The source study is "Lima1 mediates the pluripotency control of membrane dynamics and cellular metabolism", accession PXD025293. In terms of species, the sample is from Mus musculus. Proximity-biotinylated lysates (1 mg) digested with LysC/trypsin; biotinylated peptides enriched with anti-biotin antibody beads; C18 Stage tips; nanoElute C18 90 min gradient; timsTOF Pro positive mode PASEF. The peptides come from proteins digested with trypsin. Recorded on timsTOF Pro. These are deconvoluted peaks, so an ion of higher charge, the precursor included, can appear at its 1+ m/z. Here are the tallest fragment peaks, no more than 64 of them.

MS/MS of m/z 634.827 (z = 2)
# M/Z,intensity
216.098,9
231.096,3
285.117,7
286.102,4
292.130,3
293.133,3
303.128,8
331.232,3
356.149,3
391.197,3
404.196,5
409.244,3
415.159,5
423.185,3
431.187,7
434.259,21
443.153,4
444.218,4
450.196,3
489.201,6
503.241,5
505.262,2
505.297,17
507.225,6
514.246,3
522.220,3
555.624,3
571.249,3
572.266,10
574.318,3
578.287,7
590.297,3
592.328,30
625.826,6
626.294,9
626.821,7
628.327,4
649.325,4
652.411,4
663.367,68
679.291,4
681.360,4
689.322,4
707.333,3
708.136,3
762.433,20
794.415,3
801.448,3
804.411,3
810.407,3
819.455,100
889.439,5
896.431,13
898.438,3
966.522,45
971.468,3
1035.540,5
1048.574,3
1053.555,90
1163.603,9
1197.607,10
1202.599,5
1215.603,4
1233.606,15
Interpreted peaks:
m/z 434.259: y4
m/z 505.297: y5 +A
m/z 592.328: y6 +S
m/z 663.367: y7 +A
m/z 762.433: y8 +V
m/z 819.455: y9 +G
m/z 966.522: y10 +F
m/z 1053.555: y11 +S
m/z 216.098: b2 +SQ
m/z 303.128: b3 +S
m/z 450.196: b4 +F
m/z 574.318: y6-H2O
m/z 801.448: y9-H2O
m/z 1035.540: y11-H2O
m/z 1163.603: y12-H2O
m/z 285.117: b3-H2O
m/z 286.102: b3-NH3
m/z 625.826: precursor-H2O++
m/z 292.130: internal SFG
m/z 391.197: internal SFGV
Plausible peptides:
1. SQSFGVASASSIK (prob. 99%)
Formula: C54H89N15O20
Theoretical neutral mass: 1267.6408 Da
Explained intensity: 69%
Bonds covered: 8 of 12
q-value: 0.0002
Protein match: Smoothelin-like protein 2 (Smtnl2, Q8CI12)
Protein positions: 337-349
Taxon: Mus musculus
Order not fixed by the main ion series: S1-Q2, S10-K13